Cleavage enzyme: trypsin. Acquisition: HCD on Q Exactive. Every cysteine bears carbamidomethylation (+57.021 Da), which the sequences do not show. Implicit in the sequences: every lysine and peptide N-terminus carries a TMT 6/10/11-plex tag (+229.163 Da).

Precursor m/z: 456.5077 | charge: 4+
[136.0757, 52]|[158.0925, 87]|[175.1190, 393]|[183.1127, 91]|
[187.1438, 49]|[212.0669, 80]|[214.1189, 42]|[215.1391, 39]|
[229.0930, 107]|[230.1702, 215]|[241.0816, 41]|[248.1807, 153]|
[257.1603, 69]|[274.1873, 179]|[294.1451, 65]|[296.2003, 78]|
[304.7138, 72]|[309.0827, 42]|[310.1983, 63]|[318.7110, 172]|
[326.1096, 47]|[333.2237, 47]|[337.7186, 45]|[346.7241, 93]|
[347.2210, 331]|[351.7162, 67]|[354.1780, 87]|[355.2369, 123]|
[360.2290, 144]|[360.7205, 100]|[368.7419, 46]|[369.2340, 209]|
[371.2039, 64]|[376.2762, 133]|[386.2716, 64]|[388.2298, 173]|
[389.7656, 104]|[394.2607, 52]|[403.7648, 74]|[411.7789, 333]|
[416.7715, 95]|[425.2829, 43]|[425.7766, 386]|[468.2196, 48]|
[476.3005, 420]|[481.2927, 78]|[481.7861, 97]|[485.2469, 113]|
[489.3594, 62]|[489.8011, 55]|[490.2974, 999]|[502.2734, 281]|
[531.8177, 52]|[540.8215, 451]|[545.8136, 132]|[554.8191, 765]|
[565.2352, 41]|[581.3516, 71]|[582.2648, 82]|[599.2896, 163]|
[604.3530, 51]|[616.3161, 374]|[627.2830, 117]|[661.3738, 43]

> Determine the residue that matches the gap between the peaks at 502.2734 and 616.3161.
The residue matching the gap of 114.0427 is asparagine (N), residue mass 114.0429.

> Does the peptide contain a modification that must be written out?
Modifications to report: none.

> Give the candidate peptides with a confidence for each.
RLHTLEEVNNNVR
Assignment confidence: 99%
Lower-ranked matches: none

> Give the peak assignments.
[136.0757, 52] [?]|[158.0925, 87] [y1-NH3]|[175.1190, 393] [y1]|[183.1127, 91] [?]|
[187.1438, 49] [int TL-CO]|[212.0669, 80] [?]|[214.1189, 42] [int VN]|[215.1391, 39] [int TL]|
[229.0930, 107] [int NN]|[230.1702, 215] [tag ion]|[241.0816, 41] [?]|[248.1807, 153] [?]|
[257.1603, 69] [y2-NH3]|[274.1873, 179] [y2]|[294.1451, 65] [?]|[296.2003, 78] [?]|
[304.7138, 72] [?]|[309.0827, 42] [?]|[310.1983, 63] [b3-NH3^2+]|[318.7110, 172] [b3^2+]|
[326.1096, 47] [?]|[333.2237, 47] [?]|[337.7186, 45] [?]|[346.7241, 93] [?]|
[347.2210, 331] [?]|[351.7162, 67] [?]|[354.1780, 87] [?]|[355.2369, 123] [?]|
[360.2290, 144] [b4-H2O^2+]|[360.7205, 100] [b4-NH3^2+]|[368.7419, 46] [?]|[369.2340, 209] [b4^2+]|
[371.2039, 64] [y3-NH3]|[376.2762, 133] [?]|[386.2716, 64] [b1]|[388.2298, 173] [y3]|
[389.7656, 104] [?]|[394.2607, 52] [?]|[403.7648, 74] [?]|[411.7789, 333] [?]|
[416.7715, 95] [b5-H2O^2+]|[425.2829, 43] [?]|[425.7766, 386] [b5^2+]|[468.2196, 48] [?]|
[476.3005, 420] [?]|[481.2927, 78] [b6-H2O^2+]|[481.7861, 97] [b6-NH3^2+]|[485.2469, 113] [y4-NH3]|
[489.3594, 62] [?]|[489.8011, 55] [?]|[490.2974, 999] [b6^2+]|[502.2734, 281] [y4]|
[531.8177, 52] [?]|[540.8215, 451] [?]|[545.8136, 132] [b7-H2O^2+]|[554.8191, 765] [b7^2+]|
[565.2352, 41] [?]|[581.3516, 71] [?]|[582.2648, 82] [?]|[599.2896, 163] [y5-NH3]|
[604.3530, 51] [b8^2+]|[616.3161, 374] [y5]|[627.2830, 117] [?]|[661.3738, 43] [b9^2+]

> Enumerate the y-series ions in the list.
y1, y2, y3, y4 and y5.

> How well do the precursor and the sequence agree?
Theory gives m/z 456.5076; the error is then +0.3 ppm.